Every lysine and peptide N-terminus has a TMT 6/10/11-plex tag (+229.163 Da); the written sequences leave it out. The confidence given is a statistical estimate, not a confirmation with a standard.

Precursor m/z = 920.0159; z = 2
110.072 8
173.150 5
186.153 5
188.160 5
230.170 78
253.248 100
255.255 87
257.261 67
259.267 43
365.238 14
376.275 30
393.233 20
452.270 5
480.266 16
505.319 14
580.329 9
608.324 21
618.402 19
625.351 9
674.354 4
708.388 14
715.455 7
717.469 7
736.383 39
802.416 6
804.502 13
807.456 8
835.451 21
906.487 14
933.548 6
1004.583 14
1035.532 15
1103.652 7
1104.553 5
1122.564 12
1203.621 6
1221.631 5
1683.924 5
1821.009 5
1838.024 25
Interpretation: YSQQVAESVLEK
Chance of being right: 99%
Precursor mass error: -1.0 ppm
Share of listed intensity explained: 52%
Bonds covered: 11 of 11
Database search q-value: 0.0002
From protein: UspA domain-containing protein (KIW84_064127, A0A9D4WD51)
Position in protein: 74-85
Assigned peaks: whole tag (230.170); a_1 (365.238); y_1 (376.275); b_1 (393.233); a_2 (452.270); b_2 (480.266); y_2 (505.319); a_3 (580.329); b_3 (608.324); y_3 (618.402); a_4 (708.388); y_4 (717.469); b_4 (736.383); y_5 (804.502); a_5 (807.456); b_5 (835.451); b_6 (906.487); y_6 (933.548); y_7 (1004.583); b_7 (1035.532); y_8 (1103.652); b_8-H2O (1104.553); b_8 (1122.564); b_9-H2O (1203.621); b_9 (1221.631)

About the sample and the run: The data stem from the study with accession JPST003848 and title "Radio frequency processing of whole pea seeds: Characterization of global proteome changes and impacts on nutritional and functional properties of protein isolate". This one is from Lathyrus oleraceus subsp. oleraceus. Proteins were proteolysed with trypsin. Data were collected on Q Exactive.